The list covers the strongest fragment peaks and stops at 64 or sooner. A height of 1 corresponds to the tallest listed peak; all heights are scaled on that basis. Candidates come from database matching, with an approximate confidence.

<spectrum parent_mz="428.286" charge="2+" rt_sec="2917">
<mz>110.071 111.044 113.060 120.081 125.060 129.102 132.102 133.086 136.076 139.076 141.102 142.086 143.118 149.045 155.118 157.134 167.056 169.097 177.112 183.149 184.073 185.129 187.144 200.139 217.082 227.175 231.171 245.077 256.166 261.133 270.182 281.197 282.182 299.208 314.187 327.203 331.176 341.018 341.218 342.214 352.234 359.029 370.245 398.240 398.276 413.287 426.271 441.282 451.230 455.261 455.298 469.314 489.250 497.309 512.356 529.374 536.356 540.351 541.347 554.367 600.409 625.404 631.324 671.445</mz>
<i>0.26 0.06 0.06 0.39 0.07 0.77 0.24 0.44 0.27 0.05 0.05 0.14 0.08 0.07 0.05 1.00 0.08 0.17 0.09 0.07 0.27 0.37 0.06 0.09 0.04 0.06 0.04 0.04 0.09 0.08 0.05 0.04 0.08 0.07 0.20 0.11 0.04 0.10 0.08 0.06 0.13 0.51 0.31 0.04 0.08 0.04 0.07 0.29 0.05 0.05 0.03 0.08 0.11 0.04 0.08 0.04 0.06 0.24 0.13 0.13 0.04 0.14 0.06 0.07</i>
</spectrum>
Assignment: ALAAKVAVL (secure)
Molecular formula: C40H74N10O10; Matched intensity: 31%; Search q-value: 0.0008; From protein: KN motif and ankyrin repeat domain-containing protein 2 (KANK2, Q63ZY3); Residues: 284-292; Taxon: Homo sapiens; Neutral mass: 854.557 Da; Order not shown by the fragments: A1-L2
Explained peaks: 132.102 y1; 231.171 y2; 529.374 y5; 600.409 y6; 671.445 y7; 185.129 b2; 256.166 b3; 327.203 b4; 455.298 b5; 554.367 b6; 625.404 b7; 536.356 b6-H2O; 157.134 a2; 299.208 a4; 270.182 VAV internal; 370.245 AAKV internal; 398.276 KVAV internal

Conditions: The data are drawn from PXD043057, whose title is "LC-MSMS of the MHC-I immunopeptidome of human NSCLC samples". The sample was sourced from Homo sapiens. Sample details: material: lung tumor tissue; clinical group: non-small cell lung carcinoma; extract: MHC class I immunoprecipitation (W6/32), eluted peptides. Keep in mind that nobody digested this sample with a protease before measuring it. Spectra were acquired on orbitrap.